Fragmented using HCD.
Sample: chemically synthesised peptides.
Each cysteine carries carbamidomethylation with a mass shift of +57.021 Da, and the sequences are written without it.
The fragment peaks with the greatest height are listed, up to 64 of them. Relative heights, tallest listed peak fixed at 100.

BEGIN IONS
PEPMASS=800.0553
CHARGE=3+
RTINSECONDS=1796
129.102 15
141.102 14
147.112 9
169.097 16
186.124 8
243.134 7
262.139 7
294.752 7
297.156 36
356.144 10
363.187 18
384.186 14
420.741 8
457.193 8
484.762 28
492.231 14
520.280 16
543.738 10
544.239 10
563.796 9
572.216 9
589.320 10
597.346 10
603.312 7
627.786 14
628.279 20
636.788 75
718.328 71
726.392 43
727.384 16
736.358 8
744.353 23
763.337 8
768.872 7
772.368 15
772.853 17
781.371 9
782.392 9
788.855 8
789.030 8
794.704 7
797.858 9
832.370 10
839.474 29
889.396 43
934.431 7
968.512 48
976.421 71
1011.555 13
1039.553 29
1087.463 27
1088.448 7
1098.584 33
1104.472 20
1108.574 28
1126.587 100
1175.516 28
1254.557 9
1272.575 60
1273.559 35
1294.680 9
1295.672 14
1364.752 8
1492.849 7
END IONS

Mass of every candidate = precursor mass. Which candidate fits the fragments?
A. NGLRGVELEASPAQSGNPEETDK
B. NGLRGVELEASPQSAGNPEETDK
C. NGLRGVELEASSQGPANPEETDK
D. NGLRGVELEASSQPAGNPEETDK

Pick A, NGLRGVELEASPAQSGNPEETDK.

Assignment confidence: high, 99%
Matched peaks: 129.102: y1-18, 141.102: internal-PA-28, 147.112: y1, 169.097: internal-PA, 243.134: internal-EL, 262.139: y2, 297.156: internal-PAQ, 356.144: internal-PEE, 363.187: y3, 384.186: internal-SPAQ, 457.193: internal-PEET, 484.762: b9^2, 492.231: y4, 520.280: b10^2, 543.738: y10-18^2, 544.239: y10-18^2 13C, 563.796: b11^2, 572.216: internal-PEETD, 597.346: b6, 603.312: b12-18^2, 627.786: y12-18^2, 628.279: y12-17^2, 636.788: y12^2, 718.328: y6, 726.392: b7, 832.370: y7, 839.474: b8, 889.396: y8, 968.512: b9, 976.421: y9, 1011.555: a10, 1039.553: b10, 1087.463: y10-17, 1098.584: a11, 1104.472: y10, 1108.574: b11-18, 1126.587: b11, 1175.516: y11, 1254.557: y12-18, 1272.575: y12, 1294.680: b13, 1295.672: b13 13C